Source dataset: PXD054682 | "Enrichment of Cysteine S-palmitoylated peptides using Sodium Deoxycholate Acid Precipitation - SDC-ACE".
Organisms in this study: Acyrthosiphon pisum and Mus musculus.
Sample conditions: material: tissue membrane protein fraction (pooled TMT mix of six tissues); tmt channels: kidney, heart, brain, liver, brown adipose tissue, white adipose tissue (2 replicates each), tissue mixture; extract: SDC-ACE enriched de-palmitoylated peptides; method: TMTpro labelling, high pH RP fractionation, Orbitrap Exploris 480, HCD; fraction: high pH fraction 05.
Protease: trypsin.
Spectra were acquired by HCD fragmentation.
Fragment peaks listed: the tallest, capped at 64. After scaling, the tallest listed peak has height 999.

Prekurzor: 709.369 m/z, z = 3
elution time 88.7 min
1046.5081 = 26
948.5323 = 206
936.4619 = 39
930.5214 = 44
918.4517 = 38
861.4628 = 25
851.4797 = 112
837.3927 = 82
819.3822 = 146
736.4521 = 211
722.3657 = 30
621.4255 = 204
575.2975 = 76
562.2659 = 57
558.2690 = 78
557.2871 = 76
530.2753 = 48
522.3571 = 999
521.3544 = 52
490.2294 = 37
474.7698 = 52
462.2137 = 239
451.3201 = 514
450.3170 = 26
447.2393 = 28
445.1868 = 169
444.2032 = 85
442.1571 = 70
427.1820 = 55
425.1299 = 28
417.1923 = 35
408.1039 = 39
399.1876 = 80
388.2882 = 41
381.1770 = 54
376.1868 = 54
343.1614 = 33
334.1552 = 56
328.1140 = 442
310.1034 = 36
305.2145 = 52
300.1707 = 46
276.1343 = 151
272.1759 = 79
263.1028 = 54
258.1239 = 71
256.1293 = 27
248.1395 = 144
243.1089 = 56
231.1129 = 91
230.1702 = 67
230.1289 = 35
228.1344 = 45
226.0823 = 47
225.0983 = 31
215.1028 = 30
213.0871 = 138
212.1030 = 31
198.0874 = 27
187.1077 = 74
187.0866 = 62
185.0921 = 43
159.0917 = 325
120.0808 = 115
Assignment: QFWIFDVQNPDDVAK(tmtpro)
Certainty: near certain, 99%
Other possibilities: none
Formula: C93[13C]7H145N21[15N]2O28
Explained intensity: 87%
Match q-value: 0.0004
Protein match: Platelet glycoprotein 4 (Cd36, Q08857)
Residues: 64-78
Organism: Mus musculus
Neutral mass: 2125.085 Da
Fragment matches:
* 120.0808 = Imm-F
* 159.0917 = Imm-W
* 185.0921 = int. PD-28
* 187.1077 = int. DV-28
* 212.1030 = int. NP
* 213.0871 = int. PD
* 215.1028 = int. DV
* 228.1344 = int. VQ
* 243.1089 = int. QN
* 248.1395 = a2
* 258.1239 = b2-18
* 263.1028 = int. FD
* 272.1759 = int. WI-28
* 276.1343 = b2
* 300.1707 = int. WI
* 305.2145 = cleaved tag
* 328.1140 = int. PDD
* 334.1552 = int. FW
* 343.1614 = int. DVQ
* 376.1868 = int. IFD
* 427.1820 = int. PDDV
* 442.1571 = int. NPDD
* 444.2032 = b3-18
* 445.1868 = b3-17
* 447.2393 = int. FWI
* 451.3201 = y1
* 462.2137 = b3
* 474.7698 = y6^2
* 490.2294 = int. FDVQ
* 522.3571 = y2
* 557.2871 = b4-18
* 558.2690 = b4-17
* 562.2659 = int. WIFD
* 575.2975 = b4
* 621.4255 = y3
* 722.3657 = b5
* 736.4521 = y4
* 819.3822 = b6-18
* 837.3927 = b6
* 851.4797 = y5
* 918.4517 = b7-18
* 930.5214 = y6-18
* 936.4619 = b7
* 948.5323 = y6
* 1046.5081 = b8-18